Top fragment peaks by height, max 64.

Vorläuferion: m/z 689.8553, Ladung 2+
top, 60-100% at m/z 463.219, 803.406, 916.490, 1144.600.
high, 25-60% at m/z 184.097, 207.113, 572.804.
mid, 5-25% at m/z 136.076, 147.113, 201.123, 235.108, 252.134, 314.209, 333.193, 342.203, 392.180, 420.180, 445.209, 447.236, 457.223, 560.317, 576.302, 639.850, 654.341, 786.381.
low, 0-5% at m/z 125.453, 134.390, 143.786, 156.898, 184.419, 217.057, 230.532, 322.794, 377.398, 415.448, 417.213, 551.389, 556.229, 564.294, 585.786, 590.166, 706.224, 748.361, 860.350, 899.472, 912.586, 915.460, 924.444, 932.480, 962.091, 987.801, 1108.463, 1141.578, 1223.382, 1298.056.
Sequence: AYK[Succinyl]IDQLNWK - confident
Theoretical neutral mass: 1377.6929 Da
Error: +2.3 ppm
Matched intensity: 76%
Cleavages seen: 8 of 9
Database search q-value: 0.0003
Measured neutral mass: 1377.696 Da
Assignments:
ion	m/z
Y immonium	136.076
y1+	147.113
a2+	207.113
b2+	235.108
internal K[Succinyl]I-CO	314.209
y2+	333.193
internal K[Succinyl]I	342.203
internal YK[Succinyl]	392.180
b3-H2O+	445.209
y3+	447.236
b3+	463.219
y4+	560.317
y8-NH3++	564.294
y8++	572.804
b4+	576.302
y9++	654.341
y6-NH3+	786.381
y6+	803.406
y7-NH3+	899.472
y7+	916.490
b7+	932.480
y8+	1144.600

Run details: In terms of species, the sample is from Saccharomyces cerevisiae. Recorded for this sample: material: mitochondria (mitoplasts); genotype: wild type; extract: anti-succinyllysine enrichment. Protein cleavage by trypsin. The instrument in this experiment was LTQ Orbitrap Elite; ions were fragmented by HCD.